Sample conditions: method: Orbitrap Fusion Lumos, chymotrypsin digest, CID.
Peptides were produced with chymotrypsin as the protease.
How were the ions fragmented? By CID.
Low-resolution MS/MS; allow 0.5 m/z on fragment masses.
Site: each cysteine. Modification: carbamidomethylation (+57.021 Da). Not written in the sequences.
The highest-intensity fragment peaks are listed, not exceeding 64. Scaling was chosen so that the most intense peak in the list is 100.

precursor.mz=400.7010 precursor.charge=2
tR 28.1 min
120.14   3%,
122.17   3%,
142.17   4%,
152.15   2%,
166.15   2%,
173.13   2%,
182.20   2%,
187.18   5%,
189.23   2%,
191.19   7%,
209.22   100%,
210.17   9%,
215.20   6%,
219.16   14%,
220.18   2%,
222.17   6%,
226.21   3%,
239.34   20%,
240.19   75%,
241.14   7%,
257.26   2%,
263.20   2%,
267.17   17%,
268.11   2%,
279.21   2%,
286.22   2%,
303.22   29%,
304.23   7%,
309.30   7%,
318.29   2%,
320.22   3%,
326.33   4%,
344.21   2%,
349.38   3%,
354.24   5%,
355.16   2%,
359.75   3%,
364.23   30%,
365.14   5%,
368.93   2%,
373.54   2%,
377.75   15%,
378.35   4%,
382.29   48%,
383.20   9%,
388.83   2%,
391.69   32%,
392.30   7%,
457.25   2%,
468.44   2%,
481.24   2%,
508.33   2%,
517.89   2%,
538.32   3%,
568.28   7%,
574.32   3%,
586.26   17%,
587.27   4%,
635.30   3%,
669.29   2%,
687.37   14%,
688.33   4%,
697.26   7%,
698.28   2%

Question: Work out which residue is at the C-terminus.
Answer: Phenylalanine, written F.

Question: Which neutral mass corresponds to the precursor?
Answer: With 1.00728 as the proton mass, (m/z − 1.00728) × 2 = 799.387 Da.

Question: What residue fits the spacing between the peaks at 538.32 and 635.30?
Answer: They sit 96.98 apart, and that matches proline (P) (residue mass 97.05).

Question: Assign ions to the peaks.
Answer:
166.15	y1
263.20	y2
320.22	y3
586.26	y5
687.37	y6
215.20	b2
481.24	b4
538.32	b5
635.30	b6
303.22	y3-NH3
568.28	y5-H2O
669.29	y6-H2O
326.33	b3-H2O
187.18	a2
391.69	precursor-H2O(2+)
120.14	Imm-F
587.27	y5+i
688.33	y6+i

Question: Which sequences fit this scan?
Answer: LTEHGPF (high)

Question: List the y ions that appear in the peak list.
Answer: y1, y2, y3, y5 and y6.